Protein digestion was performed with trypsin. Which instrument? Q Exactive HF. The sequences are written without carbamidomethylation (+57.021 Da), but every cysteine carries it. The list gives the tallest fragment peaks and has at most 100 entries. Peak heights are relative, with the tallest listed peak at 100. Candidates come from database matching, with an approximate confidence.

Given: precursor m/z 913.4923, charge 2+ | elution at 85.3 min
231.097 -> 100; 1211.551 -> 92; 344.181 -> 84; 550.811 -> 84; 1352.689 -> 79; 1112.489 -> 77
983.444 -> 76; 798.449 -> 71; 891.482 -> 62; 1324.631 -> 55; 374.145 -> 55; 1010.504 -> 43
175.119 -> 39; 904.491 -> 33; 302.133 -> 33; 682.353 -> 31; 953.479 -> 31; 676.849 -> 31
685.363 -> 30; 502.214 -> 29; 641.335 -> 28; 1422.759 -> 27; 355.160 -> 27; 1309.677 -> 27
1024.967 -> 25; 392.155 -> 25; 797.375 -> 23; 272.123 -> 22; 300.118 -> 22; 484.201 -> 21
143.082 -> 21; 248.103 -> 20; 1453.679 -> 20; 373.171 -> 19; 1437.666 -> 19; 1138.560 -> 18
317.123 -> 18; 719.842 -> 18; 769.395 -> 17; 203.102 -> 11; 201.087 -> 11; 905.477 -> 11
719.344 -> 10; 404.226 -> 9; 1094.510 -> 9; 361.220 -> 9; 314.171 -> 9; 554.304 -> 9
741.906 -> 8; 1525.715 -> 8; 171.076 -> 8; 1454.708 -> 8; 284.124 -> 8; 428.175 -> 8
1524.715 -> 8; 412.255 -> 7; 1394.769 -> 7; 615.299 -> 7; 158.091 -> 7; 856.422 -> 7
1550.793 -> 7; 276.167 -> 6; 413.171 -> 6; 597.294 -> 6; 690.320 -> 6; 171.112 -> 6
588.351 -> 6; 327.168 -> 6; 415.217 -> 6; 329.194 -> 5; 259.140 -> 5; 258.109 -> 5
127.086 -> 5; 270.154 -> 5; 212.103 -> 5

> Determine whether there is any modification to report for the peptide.
The answer is no.

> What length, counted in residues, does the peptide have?
Residues: 16.

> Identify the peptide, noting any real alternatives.
TELLPGDRENLAIQTR
Assignment confidence: 99%
Other possibilities: none

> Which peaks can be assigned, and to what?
{"175.12": "y1+ +R", "276.17": "y2+ +T", "404.23": "y3+ +Q", "588.35": "y5+ +AI", "550.81": "y9++", "685.36": "y12++ +PGD", "741.91": "y13++ +L", "798.45": "y14++ +L", "231.10": "b2+ +TE", "344.18": "b3+ +L", "1309.68": "b12+", "1422.76": "b13+ +I", "158.09": "y1-NH3+", "259.14": "y2-NH3+", "1352.69": "y12-NH3+", "676.85": "y12-NH3++", "203.10": "a2+", "1394.77": "a13+", "904.49": "precursor-H2O++", "412.26": "int. NLAI"}

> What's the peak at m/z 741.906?
The ion y13++ gives the peak at m/z 741.906; it corresponds to the last 13 residues (LPGDRENLAIQTR), charge 2+.

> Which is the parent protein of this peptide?
Insulin-like growth factor-binding protein 7 (Igfbp7, Q61581), residues 205 to 220.

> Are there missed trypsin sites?
1: after R8.

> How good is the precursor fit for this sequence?
Expected m/z 913.4920; deviation +0.4 ppm.